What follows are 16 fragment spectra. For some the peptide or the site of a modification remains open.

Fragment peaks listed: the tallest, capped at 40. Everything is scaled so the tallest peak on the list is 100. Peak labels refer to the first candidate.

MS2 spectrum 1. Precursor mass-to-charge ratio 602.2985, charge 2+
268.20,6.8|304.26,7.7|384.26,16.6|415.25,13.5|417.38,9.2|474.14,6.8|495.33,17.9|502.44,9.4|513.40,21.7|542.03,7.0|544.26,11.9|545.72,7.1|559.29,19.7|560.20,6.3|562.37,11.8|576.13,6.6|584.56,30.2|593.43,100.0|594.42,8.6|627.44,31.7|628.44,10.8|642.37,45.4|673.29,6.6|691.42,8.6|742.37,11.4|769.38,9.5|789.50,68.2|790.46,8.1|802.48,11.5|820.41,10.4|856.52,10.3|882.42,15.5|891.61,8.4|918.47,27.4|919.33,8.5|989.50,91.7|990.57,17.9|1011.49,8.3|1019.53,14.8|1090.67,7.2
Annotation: y3+ +AQR[Label:13C(6)15N(4)] at 384.26 | y4+ +E at 513.40 | y5+ +E at 642.37 | y6+ +F at 789.50 | y7+ +E at 918.47 | y8+ +A at 989.50 | y9+ +T at 1090.67 | y9++ at 545.72 | b4+ at 415.25 | b5+ +F at 562.37 | b6+ +E at 691.42 | b7+ +E at 820.41 | b8+ +A at 891.61 | b9+ +Q at 1019.53 | b3-H2O+ at 268.20 | b5-H2O+ at 544.26 | b6-H2O+ at 673.29 | b7-H2O+ at 802.48 | y4-H2O+ or y8++ at 495.33 | p-H2O++ at 593.43 | y6+ isotope at 790.46 | y7+ isotope at 919.33 | y8+ isotope at 990.57
Best match: LTAEFEEAQR[Label:13C(6)15N(4)] (high)

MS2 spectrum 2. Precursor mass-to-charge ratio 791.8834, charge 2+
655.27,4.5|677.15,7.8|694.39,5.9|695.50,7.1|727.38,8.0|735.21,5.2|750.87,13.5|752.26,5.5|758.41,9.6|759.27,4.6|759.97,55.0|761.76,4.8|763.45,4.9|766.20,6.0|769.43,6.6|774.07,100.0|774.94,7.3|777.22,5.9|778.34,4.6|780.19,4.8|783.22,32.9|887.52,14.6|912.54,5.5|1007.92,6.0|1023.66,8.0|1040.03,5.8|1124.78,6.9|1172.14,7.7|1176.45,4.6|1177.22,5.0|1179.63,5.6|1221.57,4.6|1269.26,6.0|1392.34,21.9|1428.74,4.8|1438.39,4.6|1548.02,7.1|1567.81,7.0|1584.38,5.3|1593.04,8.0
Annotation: y6+ at 758.41 | y7+ +E at 887.52 | y8+ +K[Label:13C(6)15N(2)] at 1023.66 | y11++ +SEL at 677.15 | y12++ +T at 727.38 | b12+ at 1428.74 | p-H2O++ at 783.22 | y6+ isotope at 759.27
Best match: ETSELK[Label:13C(6)15N(2)]EAM[Oxidation]EQQK[Label:13C(6)15N(2)] (high)

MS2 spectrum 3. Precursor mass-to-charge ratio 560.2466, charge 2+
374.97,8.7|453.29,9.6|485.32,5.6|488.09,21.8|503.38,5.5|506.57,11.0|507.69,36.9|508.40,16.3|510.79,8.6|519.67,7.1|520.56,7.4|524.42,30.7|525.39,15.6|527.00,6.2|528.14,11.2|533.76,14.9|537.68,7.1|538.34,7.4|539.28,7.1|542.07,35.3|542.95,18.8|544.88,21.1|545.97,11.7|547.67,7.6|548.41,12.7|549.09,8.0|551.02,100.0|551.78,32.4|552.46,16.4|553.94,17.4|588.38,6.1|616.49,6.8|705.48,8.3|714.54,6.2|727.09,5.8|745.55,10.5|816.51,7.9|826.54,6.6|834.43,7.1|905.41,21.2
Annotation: y5+ at 705.48 | y6+ +E at 834.43 | y7+ +A at 905.41 | y7++ at 453.29 | p-H2O++ at 551.02
Best match: LTAEEM[Oxidation]DER[Label:13C(6)15N(4)] (low)

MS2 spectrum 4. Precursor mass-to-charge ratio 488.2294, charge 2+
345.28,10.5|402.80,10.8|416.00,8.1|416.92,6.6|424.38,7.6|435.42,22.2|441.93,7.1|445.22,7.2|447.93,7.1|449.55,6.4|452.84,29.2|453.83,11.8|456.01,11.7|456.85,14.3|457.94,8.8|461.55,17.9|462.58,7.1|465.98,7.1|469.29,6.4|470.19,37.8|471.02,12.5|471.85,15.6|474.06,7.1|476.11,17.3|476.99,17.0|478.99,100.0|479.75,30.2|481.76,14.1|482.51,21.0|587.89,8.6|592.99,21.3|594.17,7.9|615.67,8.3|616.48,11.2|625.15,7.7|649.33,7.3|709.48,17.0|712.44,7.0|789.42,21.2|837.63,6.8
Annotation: y6+ at 789.42 | y7++ +D at 452.84 | p-H2O++ at 478.99
Best match: ADDYEQVK[Label:13C(6)15N(2)] (low)

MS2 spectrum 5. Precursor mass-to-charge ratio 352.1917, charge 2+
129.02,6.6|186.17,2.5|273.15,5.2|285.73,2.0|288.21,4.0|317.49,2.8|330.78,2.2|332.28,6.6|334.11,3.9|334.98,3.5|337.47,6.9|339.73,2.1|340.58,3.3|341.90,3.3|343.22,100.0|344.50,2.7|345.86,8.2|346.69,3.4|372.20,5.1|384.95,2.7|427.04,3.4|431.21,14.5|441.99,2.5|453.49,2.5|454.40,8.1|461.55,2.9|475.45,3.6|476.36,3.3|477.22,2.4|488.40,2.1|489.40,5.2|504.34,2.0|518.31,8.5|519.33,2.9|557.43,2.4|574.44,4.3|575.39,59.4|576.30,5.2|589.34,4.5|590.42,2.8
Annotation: y2+ +FR[Label:13C(6)15N(4)] at 332.28 | y3+ +V at 431.21 | y4+ +S at 518.31 | y5+ +G at 575.39 | b2+ +GA at 129.02 | b3+ +G at 186.17 | b4+ +S at 273.15 | b5+ +V at 372.20 | p-H2O++ at 343.22 | y5+ isotope at 576.30
Best match: GAGSVFR[Label:13C(6)15N(4)] (high)

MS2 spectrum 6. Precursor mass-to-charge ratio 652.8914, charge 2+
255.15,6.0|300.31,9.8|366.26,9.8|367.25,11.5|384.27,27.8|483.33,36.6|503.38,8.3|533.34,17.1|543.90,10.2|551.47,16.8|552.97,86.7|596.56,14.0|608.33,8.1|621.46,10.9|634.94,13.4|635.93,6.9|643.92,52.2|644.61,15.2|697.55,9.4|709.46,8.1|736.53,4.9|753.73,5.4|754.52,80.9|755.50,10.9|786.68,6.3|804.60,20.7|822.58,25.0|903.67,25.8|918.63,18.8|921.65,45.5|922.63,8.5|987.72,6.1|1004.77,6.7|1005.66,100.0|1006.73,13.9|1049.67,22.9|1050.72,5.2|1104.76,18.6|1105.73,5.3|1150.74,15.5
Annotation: no ion series assigned
Best match: unidentified

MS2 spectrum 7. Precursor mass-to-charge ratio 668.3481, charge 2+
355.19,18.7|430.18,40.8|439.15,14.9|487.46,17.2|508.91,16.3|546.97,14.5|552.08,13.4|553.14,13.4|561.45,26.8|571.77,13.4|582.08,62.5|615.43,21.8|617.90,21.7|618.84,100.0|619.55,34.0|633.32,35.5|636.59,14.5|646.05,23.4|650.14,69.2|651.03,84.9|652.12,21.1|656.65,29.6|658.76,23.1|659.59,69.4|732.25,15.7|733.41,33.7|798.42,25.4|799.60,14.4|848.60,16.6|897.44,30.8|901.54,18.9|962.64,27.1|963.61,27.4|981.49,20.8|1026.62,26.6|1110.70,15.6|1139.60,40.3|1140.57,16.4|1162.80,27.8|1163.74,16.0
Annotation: y3+ +EAK[Label:13C(6)15N(2)] at 355.19 | y7+ at 798.42 | y8+ +V at 897.44 | y9+ +E at 1026.62 | y10+ +L at 1139.60 | y11++ +P at 618.84 | b4+ at 439.15 | b9+ at 981.49 | b10+ +E at 1110.70 | y10-H2O++ at 561.45 | p-H2O++ at 659.59 | y7+ isotope at 799.60 | y10+ isotope at 1140.57
Best match: VPLEVQEADEAK[Label:13C(6)15N(2)] (high)

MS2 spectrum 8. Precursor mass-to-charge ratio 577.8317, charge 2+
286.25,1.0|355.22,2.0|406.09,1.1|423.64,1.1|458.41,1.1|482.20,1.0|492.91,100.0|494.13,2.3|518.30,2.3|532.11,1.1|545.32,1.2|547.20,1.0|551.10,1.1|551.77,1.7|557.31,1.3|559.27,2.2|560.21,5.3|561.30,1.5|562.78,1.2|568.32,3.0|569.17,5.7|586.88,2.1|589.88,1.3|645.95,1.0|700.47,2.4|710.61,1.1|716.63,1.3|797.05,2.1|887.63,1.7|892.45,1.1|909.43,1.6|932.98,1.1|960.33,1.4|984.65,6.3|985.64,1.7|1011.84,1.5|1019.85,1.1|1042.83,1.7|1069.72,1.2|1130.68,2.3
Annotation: no ion series assigned
Best match: no reliable match

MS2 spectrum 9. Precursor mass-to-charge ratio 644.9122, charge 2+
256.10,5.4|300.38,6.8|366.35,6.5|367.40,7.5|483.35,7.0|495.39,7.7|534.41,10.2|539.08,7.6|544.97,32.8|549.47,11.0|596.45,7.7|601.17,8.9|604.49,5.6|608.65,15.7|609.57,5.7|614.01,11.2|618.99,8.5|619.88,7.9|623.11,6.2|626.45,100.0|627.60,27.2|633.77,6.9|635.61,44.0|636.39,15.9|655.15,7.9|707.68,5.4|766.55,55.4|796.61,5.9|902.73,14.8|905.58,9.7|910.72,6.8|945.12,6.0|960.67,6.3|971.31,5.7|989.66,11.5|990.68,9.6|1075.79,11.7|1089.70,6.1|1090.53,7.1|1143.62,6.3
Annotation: y2+ +TK[Label:13C(6)15N(2)] at 256.10 | y4+ +VQ at 483.35 | y5+ +L at 596.45 | y7+ +GI at 766.55 | y8+ +K[Label:13C(6)15N(2)] at 902.73 | y9+ +S at 989.66 | y10++ +V at 544.97 | b3+ +SLV at 300.38 | b9+ at 905.58 | y3-H2O+ at 366.35 | y3-NH3+ at 367.40 | p-H2O++ at 635.61
Best match: SLVSK[Label:13C(6)15N(2)]GILVQTK[Label:13C(6)15N(2)] (high)

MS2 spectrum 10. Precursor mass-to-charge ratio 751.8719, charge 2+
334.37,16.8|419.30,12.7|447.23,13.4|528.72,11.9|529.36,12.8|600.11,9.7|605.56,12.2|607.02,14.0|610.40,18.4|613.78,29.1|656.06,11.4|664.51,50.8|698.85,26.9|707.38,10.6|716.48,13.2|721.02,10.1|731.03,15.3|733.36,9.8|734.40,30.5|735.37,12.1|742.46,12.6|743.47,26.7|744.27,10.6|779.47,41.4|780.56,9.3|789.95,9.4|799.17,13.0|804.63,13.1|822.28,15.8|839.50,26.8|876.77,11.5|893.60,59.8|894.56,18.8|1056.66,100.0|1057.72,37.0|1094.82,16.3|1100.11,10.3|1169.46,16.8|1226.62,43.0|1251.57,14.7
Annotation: y6+ at 664.51 | y7+ +D at 779.47 | y8+ +N at 893.60 | y9+ +Y at 1056.66 | y10+ +L at 1169.46 | y11+ +G at 1226.62 | b3+ +YLG at 334.37 | b4+ +L at 447.23 | b5+ +Y at 610.40 | b7+ +ND at 839.50 | b11+ at 1251.57 | b6-NH3+ at 707.38 | a4+ at 419.30 | y7+ isotope at 780.56 | y8+ isotope at 894.56 | y9+ isotope at 1057.72
Best match: YLGLYNDPNSNPK[Label:13C(6)15N(2)] (high)

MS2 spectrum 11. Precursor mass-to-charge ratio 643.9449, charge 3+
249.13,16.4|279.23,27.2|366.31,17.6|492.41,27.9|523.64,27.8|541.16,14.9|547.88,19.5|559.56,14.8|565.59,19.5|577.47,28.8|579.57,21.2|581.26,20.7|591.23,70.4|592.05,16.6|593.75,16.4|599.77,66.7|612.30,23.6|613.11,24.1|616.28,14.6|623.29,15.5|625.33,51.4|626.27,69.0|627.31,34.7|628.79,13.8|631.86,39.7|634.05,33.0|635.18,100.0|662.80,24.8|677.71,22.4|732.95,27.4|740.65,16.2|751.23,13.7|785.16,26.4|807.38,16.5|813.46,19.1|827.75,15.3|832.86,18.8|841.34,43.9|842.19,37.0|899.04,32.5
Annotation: y2+ +DD at 249.13 | y6+ at 577.47 | y8+ +VH at 813.46 | b10++ at 559.56 | b12++ +VH at 677.71 | b16++ at 841.34 | b17++ +D at 899.04 | b6-NH3+ at 623.29 | a6+ at 612.30 | b9++ or b15+++ at 523.64 | b17+++ or b11-H2O++ at 599.77
Best match: DDKHGSYENAVHSGALDD (low)

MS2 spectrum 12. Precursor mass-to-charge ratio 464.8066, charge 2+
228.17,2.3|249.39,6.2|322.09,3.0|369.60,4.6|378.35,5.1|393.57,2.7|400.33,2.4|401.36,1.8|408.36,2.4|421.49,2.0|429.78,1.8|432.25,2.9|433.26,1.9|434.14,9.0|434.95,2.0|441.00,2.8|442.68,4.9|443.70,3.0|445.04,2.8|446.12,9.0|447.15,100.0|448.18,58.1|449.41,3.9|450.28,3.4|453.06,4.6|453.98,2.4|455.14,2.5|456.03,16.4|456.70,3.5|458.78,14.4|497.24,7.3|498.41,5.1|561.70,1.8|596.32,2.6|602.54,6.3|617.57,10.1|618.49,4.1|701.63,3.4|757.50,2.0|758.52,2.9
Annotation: y5+ at 602.54 | y6+ +V at 701.63 | b2+ +LN at 228.17 | p-H2O++ at 456.03
Best match: LNVK[Label:13C(6)15N(2)]PLAR[Label:13C(6)15N(4)] (low)

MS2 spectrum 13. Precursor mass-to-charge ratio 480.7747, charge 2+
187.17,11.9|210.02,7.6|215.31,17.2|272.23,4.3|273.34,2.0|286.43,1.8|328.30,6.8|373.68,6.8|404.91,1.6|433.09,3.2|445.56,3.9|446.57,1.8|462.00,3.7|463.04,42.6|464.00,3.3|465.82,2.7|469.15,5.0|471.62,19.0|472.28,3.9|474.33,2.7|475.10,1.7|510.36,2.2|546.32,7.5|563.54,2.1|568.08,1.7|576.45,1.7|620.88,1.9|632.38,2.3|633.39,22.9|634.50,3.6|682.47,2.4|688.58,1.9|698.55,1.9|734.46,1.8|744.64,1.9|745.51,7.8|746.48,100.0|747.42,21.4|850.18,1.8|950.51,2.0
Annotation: y4+ at 546.32 | y5+ +S at 633.39 | y6+ +L at 746.48 | y6++ at 373.68 | b2+ +TI at 215.31 | b3+ +L at 328.30 | b5-H2O+ at 510.36 | a2+ at 187.17 | p-H2O++ at 471.62 | y5+ isotope at 634.50 | y6+ isotope at 747.42
Best match: TILSLM[Oxidation]TR[Label:13C(6)15N(4)] (high)

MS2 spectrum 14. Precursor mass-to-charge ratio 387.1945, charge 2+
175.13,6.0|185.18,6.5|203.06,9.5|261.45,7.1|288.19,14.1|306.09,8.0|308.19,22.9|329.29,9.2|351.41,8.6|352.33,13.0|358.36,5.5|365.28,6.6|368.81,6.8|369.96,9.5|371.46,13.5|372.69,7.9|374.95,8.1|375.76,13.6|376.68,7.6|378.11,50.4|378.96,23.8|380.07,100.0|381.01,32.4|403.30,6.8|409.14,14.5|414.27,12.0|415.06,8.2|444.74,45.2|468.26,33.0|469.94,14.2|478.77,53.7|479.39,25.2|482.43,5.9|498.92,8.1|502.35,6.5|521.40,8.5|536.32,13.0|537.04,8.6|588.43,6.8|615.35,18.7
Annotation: y1+ +R[Label:13C(6)15N(4)] at 185.18 | y3+ +DA at 371.46 | y4+ +P at 468.26 | y5+ +F at 615.35 | y5++ at 308.19 | b3+ +GTF at 306.09 | b4+ +P at 403.30 | b3-H2O+ at 288.19 | p-H2O++ at 378.11
Best match: GTFPDAR[Label:13C(6)15N(4)] (high)

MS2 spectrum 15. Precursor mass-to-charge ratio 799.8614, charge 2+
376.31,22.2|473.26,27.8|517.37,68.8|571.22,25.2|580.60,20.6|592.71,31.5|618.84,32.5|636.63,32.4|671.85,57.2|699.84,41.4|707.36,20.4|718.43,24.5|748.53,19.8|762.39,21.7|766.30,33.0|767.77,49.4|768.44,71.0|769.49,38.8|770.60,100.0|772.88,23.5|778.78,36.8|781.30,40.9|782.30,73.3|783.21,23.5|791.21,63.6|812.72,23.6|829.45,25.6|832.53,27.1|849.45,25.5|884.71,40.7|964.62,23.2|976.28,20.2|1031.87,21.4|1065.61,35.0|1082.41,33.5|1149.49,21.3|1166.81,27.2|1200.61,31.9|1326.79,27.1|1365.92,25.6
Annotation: y5+ at 517.37 | y8+ +GPV at 770.60 | y9+ +N at 884.71 | y10+ +M[Oxidation] at 1031.87 | y11++ +Q at 580.60 | b6+ at 829.45 | b9+ +GPV at 1082.41 | p-H2O++ at 791.21
Best match: FYEQM[Oxidation]NGPVTSGSR[Label:13C(6)15N(4)] (low)

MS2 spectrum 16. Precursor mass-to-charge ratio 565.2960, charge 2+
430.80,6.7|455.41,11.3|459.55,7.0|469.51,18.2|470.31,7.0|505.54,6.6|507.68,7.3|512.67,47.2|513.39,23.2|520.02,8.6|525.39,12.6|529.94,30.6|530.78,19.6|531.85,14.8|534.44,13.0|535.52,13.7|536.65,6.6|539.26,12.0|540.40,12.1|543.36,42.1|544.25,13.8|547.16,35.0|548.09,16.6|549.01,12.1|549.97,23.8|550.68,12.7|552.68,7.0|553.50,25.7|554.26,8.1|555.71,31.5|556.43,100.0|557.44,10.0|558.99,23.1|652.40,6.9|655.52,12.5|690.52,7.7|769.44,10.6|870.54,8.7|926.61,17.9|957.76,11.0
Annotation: y4+ at 455.41 | y6+ +SI at 655.52 | y7+ +N at 769.44 | y8+ +T at 870.54 | p-H2O++ at 556.43
Best match: TASTNSIAQAR[Label:13C(6)15N(4)] (medium)

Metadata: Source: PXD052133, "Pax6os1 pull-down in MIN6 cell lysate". The sample was taken from Mus musculus. Streptavidin-aptamer tagged RNA bait on streptavidin beads, incubated with SILAC MIN6 lysate (heavy: Pax6os1; light: Slc16a1 3' UTR control), biotin elution; Orbitrap Fusion LC-MS/MS. Recorded for this sample: strain: MIN6; material: cell lysate; treatment: RNA pull-down; bait: Pax6os1 (heavy) mixed with Slc16a1 3' UTR control (light). The protease used was trypsin. Spectra were acquired by CID fragmentation; the instrument was Orbitrap Fusion. Fragments were measured at unit resolution, so match them within 0.5 m/z.